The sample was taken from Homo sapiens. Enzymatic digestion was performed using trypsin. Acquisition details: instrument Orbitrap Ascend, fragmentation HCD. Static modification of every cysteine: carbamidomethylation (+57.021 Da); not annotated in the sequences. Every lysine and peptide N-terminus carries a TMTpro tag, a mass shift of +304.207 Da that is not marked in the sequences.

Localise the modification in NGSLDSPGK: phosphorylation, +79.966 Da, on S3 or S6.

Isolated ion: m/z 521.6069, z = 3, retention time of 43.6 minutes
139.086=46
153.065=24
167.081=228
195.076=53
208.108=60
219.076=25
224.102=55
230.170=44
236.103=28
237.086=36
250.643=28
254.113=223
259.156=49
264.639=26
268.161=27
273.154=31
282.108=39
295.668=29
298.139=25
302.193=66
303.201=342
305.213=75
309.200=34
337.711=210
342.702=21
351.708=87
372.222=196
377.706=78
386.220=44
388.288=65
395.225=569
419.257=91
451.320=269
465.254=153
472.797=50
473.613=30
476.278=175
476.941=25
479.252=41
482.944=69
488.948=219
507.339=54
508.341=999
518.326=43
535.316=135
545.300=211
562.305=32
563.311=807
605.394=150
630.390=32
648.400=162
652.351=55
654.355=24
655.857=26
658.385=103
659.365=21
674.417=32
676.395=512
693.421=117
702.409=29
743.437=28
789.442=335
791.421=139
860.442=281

So it is S6: NGSLDS[+79.9663]PGK. Looking at b3 at 563.311, b4 at 676.395 and b5 at 791.421, the match is with S6, not with S3.

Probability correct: 99%
Fragment matches: y3(2+) at 303.20, cleaved tag at 305.21, y4-98(2+) at 337.71, y5-98(2+) at 395.23, b1 at 419.26, y1 at 451.32, b2 at 476.28, precursor-98(3+) at 488.95, y2 at 508.34, a3 at 535.32, b3-18 at 545.30, b3 at 563.31, y3 at 605.39, a4 at 648.40, b4-18 at 658.39, b4-17 at 659.37, y4-98 at 674.42, b4 at 676.40, y5-98 at 789.44, b5 at 791.42, b6-98 at 860.44